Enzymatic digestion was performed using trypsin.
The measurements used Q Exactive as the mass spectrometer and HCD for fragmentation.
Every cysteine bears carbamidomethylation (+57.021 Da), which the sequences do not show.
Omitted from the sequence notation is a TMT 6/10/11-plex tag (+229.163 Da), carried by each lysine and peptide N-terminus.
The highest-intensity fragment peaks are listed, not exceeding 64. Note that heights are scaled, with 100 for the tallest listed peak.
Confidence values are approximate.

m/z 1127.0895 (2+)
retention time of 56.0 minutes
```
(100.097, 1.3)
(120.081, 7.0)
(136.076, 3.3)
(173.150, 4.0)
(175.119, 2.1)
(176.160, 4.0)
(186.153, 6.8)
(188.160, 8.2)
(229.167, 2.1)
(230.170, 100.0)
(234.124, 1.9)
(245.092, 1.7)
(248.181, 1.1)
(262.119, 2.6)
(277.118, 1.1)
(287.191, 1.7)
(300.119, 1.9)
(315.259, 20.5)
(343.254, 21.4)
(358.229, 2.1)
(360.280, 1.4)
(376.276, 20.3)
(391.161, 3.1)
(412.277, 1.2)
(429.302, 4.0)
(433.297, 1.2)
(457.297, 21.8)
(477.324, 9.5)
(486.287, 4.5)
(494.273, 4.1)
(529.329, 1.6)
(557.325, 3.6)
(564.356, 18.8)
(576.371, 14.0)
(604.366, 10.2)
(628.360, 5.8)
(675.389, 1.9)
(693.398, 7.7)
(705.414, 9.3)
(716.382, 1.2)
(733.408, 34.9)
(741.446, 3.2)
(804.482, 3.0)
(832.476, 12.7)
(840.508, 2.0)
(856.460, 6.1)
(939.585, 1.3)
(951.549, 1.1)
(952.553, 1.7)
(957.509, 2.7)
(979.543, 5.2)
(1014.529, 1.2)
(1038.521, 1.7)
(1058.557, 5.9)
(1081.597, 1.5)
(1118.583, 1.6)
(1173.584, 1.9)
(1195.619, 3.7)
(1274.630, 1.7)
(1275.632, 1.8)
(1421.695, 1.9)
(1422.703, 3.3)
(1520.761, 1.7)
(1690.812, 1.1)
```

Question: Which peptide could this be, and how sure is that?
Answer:
1. INFEVFTDTTYESTK: 99%

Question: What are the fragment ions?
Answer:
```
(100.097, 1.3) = n/a
(120.081, 7.0) = immonium F
(136.076, 3.3) = immonium Y
(173.150, 4.0) = n/a
(175.119, 2.1) = n/a
(176.160, 4.0) = n/a
(186.153, 6.8) = n/a
(188.160, 8.2) = n/a
(229.167, 2.1) = n/a
(230.170, 100.0) = whole tag
(234.124, 1.9) = internal-NF-CO
(245.092, 1.7) = n/a
(248.181, 1.1) = n/a
(262.119, 2.6) = internal-NF
(277.118, 1.1) = internal-FE
(287.191, 1.7) = n/a
(300.119, 1.9) = n/a
(315.259, 20.5) = a1
(343.254, 21.4) = b1
(358.229, 2.1) = n/a
(360.280, 1.4) = n/a
(376.276, 20.3) = y1
(391.161, 3.1) = internal-NFE
(412.277, 1.2) = n/a
(429.302, 4.0) = a2
(433.297, 1.2) = n/a
(457.297, 21.8) = b2
(477.324, 9.5) = y2
(486.287, 4.5) = n/a
(494.273, 4.1) = n/a
(529.329, 1.6) = n/a
(557.325, 3.6) = n/a
(564.356, 18.8) = y3
(576.371, 14.0) = a3
(604.366, 10.2) = b3
(628.360, 5.8) = n/a
(675.389, 1.9) = y4-H2O
(693.398, 7.7) = y4
(705.414, 9.3) = a4
(716.382, 1.2) = b4-NH3
(733.408, 34.9) = b4
(741.446, 3.2) = n/a
(804.482, 3.0) = a5
(832.476, 12.7) = b5
(840.508, 2.0) = n/a
(856.460, 6.1) = y5
(939.585, 1.3) = n/a
(951.549, 1.1) = a6
(952.553, 1.7) = n/a
(957.509, 2.7) = y6
(979.543, 5.2) = b6
(1014.529, 1.2) = n/a
(1038.521, 1.7) = n/a
(1058.557, 5.9) = y7
(1081.597, 1.5) = n/a
(1118.583, 1.6) = parent-NH3^2+
(1173.584, 1.9) = y8
(1195.619, 3.7) = b8
(1274.630, 1.7) = y9
(1275.632, 1.8) = y9 13C
(1421.695, 1.9) = y10
(1422.703, 3.3) = n/a
(1520.761, 1.7) = y11
(1690.812, 1.1) = n/a
```

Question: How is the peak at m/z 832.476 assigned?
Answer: The signal at m/z 832.476 is annotated b5: the first 5 residues (INFEV), charge 1+.

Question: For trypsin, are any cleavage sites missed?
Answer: No missed cleavages.